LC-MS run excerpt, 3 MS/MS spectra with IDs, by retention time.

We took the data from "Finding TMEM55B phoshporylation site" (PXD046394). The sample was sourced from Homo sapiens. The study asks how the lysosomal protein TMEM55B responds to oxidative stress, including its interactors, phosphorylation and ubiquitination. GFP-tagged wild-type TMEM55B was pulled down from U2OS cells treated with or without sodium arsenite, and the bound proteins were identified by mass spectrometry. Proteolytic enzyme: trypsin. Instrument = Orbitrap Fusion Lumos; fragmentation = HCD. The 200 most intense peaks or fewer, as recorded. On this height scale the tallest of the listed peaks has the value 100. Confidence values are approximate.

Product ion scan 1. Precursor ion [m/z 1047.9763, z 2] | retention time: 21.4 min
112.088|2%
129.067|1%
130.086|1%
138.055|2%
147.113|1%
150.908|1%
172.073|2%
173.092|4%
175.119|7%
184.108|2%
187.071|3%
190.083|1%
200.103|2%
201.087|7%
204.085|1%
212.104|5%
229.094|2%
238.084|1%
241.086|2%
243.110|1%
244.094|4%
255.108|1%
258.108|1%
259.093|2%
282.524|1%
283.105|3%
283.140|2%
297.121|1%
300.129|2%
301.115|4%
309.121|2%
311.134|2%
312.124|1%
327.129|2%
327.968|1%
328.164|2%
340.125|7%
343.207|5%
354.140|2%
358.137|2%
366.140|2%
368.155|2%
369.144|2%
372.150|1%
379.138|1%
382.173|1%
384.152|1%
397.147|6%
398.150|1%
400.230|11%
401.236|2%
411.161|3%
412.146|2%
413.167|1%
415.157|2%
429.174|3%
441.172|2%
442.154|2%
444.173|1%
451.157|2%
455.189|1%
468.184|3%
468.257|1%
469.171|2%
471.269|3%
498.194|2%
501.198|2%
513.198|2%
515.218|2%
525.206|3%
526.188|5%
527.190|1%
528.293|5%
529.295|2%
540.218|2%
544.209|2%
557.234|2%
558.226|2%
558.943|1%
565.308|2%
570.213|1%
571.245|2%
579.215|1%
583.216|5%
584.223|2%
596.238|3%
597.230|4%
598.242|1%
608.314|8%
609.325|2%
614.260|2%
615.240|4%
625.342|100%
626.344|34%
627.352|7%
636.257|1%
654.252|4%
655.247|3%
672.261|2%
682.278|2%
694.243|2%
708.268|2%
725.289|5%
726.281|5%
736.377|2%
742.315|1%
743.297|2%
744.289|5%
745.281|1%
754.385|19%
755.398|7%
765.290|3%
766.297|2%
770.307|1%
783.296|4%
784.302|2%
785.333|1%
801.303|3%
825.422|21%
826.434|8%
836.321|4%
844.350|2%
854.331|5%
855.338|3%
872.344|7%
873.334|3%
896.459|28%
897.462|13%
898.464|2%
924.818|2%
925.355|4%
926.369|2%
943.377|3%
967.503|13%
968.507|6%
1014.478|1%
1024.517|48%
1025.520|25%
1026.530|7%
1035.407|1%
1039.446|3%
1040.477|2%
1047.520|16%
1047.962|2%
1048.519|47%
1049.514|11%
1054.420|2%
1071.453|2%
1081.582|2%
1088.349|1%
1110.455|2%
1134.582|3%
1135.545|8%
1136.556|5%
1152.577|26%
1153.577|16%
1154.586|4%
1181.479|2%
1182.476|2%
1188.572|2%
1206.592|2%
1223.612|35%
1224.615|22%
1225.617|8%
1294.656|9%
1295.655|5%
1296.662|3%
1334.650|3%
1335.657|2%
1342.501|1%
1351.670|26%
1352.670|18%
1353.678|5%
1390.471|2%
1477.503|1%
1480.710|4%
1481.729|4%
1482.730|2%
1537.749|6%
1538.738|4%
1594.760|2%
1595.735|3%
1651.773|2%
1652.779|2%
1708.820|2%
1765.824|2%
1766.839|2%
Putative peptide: AEEGGGGGEGAAQGAAAEPGAGPAR
Match probability: 99%
Annotation:
625.342 → y7
1024.517 → y12
1223.612 → y14
626.344 → y7 13C
896.459 → y10
1152.577 → y13
1351.670 → y16
1025.520 → y12 13C
1224.615 → y14 13C
825.422 → y9
754.385 → y8
1352.670 → y16 13C
1153.577 → y13 13C
897.462 → y10 13C
967.503 → y11
400.230 → y4
1294.656 → y15
608.314 → y7-NH3
1135.545 → y13-NH3
1225.617 → y14 13C2
1026.530 → y12 13C2
201.087 → b2
175.119 → y1
872.344 → b11
627.352 → y7 13C2
968.507 → y11 13C
1537.749 → y18
1136.556 → y13-NH3 13C
854.331 → b11-H2O
1353.678 → y16 13C2
726.281 → b9-H2O
744.289 → b9
343.207 → y3
1295.655 → y15 13C
528.293 → y6
925.355 → b12-H2O
244.094 → int. EGG
783.296 → b10-H2O
1154.586 → y13 13C2
1480.710 → y17
301.115 → int. EGGG
615.240 → b8
597.230 → b8-H2O
173.092 → a2
943.377 → b12
801.303 → b10
1334.650 → y16-NH3
1134.582 → y13-H2O
471.269 → y5
187.071 → int. EG
1296.662 → y15 13C2
855.338 → b11-H2O 13C
1594.760 → y19
283.140 → int. PGAG
401.236 → y4 13C
259.093 → int. EE
200.103 → int. AQ
898.464 → y10 13C2
1765.824 → y22
784.302 → b10-H2O 13C
1651.773 → y20
1054.420 → b13-NH3
229.094 → int. GGGG
844.350 → a11
1206.592 → y14-NH3
736.377 → y8-H2O
529.295 → y6 13C
1766.839 → y22 13C
328.164 → int. GAAQ
1182.476 → b15-NH3
1335.657 → y16-NH3 13C
501.198 → b6
1708.820 → y21
172.073 → int. GGG
369.144 → b4-H2O
1110.455 → b14-H2O
1652.779 → y20 13C
1181.479 → b15-H2O
112.088 → R-NH3 immonium
129.067 → int. GA
258.108 → int. EGA
312.124 → b3-H2O
444.173 → b5

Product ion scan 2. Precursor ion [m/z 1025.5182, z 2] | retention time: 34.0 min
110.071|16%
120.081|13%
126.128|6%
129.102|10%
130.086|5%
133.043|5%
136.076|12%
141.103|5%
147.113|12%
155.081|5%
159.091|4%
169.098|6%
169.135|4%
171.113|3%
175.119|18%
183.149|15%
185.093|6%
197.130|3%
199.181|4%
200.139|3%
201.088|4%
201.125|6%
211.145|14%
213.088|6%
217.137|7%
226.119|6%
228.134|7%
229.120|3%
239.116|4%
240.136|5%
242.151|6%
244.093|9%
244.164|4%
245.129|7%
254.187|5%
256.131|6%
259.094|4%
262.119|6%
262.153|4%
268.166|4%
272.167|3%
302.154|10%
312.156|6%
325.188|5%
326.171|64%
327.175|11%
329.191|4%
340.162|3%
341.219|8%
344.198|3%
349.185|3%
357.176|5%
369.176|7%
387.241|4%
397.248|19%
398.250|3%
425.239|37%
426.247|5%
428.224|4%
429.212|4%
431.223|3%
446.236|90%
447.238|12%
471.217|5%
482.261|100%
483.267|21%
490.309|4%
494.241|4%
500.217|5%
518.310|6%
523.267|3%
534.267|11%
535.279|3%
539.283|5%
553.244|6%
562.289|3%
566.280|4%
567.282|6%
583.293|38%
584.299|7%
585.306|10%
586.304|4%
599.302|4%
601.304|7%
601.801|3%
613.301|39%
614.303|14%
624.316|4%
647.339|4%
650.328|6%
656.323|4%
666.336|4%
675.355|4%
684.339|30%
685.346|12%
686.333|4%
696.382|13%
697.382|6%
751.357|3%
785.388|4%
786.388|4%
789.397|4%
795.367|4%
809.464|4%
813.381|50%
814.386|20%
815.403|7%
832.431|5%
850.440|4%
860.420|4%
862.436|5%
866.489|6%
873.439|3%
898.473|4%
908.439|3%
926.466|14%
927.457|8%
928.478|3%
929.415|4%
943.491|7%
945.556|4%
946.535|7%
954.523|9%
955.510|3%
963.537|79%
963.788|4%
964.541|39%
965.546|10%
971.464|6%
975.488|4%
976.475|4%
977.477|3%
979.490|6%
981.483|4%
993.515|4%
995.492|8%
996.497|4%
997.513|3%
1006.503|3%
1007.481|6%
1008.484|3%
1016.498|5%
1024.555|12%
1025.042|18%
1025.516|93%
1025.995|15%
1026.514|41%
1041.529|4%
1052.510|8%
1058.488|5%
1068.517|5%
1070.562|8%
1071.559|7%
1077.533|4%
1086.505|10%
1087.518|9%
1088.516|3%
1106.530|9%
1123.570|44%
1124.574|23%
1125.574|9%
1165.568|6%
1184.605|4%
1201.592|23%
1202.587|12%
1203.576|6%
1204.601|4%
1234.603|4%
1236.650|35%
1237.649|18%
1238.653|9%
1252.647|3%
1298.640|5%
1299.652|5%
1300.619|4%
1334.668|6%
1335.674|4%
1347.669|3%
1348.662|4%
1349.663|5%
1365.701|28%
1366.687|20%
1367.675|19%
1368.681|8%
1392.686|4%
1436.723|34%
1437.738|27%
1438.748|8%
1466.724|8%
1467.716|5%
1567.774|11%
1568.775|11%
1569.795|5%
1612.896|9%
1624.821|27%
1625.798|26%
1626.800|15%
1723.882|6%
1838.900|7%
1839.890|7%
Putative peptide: GADLNLVDSLGYNALHYSK
Match probability: 99%
Annotation:
1025.516 → prec++
583.293 → y10++
684.339 → y12++
1201.592 → b12-NH3
110.071 → H immonium
136.076 → Y immonium
147.113 → y1
1202.587 → b12-NH3 13C
534.267 → y4
129.102 → y1-H2O
244.093 → b3
1466.724 → y13
1052.510 → y9
995.492 → y8
815.403 → y7-NH3
567.282 → b6-NH3
471.217 → b5
1467.716 → y13 13C
832.431 → y7
357.176 → b4
1349.663 → y12-H2O
1016.498 → prec-H2O++
130.086 → y1-NH3
647.339 → y5
981.483 → b10-NH3
666.336 → b7-NH3
1234.603 → y11-H2O
996.497 → y8 13C
1252.647 → y11

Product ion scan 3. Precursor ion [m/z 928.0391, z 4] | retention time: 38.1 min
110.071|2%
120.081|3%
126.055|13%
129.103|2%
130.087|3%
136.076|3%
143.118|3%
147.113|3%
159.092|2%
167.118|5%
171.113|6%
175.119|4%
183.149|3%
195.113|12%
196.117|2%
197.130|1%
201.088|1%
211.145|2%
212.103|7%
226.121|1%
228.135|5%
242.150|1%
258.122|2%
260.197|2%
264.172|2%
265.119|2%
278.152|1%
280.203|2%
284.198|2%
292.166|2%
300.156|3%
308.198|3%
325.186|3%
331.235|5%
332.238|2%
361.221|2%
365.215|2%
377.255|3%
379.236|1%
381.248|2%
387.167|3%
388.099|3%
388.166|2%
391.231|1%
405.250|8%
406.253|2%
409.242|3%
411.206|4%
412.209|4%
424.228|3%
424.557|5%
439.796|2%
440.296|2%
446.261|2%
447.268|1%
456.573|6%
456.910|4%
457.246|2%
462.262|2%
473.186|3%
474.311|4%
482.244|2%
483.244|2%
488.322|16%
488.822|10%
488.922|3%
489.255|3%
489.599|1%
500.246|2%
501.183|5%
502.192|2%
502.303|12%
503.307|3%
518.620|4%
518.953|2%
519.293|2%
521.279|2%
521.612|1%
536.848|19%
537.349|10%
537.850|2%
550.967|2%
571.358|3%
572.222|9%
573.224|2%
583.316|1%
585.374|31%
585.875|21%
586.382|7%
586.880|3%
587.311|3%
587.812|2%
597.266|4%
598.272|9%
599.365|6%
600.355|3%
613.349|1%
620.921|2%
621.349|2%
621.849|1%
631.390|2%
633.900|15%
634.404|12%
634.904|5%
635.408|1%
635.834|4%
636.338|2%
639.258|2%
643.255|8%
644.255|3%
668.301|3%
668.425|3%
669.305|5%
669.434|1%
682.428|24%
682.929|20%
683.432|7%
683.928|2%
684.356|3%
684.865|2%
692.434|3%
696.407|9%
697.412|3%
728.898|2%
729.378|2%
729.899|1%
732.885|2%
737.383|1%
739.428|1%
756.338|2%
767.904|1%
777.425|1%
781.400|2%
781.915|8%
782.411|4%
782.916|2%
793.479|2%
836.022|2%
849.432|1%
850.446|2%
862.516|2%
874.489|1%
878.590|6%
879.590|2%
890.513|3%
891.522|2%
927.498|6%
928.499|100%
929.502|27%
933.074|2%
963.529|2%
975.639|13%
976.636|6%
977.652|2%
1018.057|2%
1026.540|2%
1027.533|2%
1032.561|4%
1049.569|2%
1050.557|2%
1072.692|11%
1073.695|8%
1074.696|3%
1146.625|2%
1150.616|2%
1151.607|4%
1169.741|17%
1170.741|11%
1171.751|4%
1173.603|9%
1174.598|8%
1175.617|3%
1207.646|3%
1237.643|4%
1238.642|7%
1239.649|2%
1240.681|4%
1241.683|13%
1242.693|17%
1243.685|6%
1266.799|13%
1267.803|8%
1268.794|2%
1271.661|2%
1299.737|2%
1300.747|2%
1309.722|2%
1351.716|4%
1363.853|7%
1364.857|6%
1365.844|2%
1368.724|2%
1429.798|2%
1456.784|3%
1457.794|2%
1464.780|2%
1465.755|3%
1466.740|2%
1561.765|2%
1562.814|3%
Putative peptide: AVLPPTLPQPASHFPPPPPPPPLPPPPPPLAPVLLR
Match probability: 90%
Annotation:
585.374 → y11++
682.428 → y13++
585.875 → y11++ 13C
682.929 → y13++ 13C
536.848 → y10++
1169.741 → y11
488.322 → y9++
633.900 → y12++
1266.799 → y12
975.639 → y9
634.404 → y12++ 13C
502.303 → int. PPPPL
1072.692 → y10
1170.741 → y11 13C
537.349 → y10++ 13C
488.822 → y9++ 13C
1073.695 → y10 13C
405.250 → int. PPPL
1267.803 → y12 13C
1363.853 → y13
586.382 → y11++ 13C2
683.432 → y13++ 13C2
171.113 → b2
878.590 → y8
976.636 → y9 13C
1364.857 → y13 13C
634.904 → y12++ 13C2
175.119 → y1
1171.751 → y11 13C2
143.118 → a2
1456.784 → b14
409.242 → int. LPPT
692.434 → b7
586.880 → y11++ 13C3
503.307 → int. PPPPL 13C
120.081 → F immonium
308.198 → int. LPP
1074.696 → y10 13C2
439.796 → y8++
683.928 → y13++ 13C3
537.850 → y10++ 13C2
879.590 → y8 13C
110.071 → H immonium
284.198 → b3
1457.794 → b14 13C
933.074 → y18++
728.898 → b14++
381.248 → b4
440.296 → y8++ 13C
406.253 → int. PPPL 13C
292.166 → int. PPP
836.022 → y16++
1309.722 → b13
777.425 → b15++
874.489 → b17++
635.408 → y12++ 13C3
379.236 → int. PPLA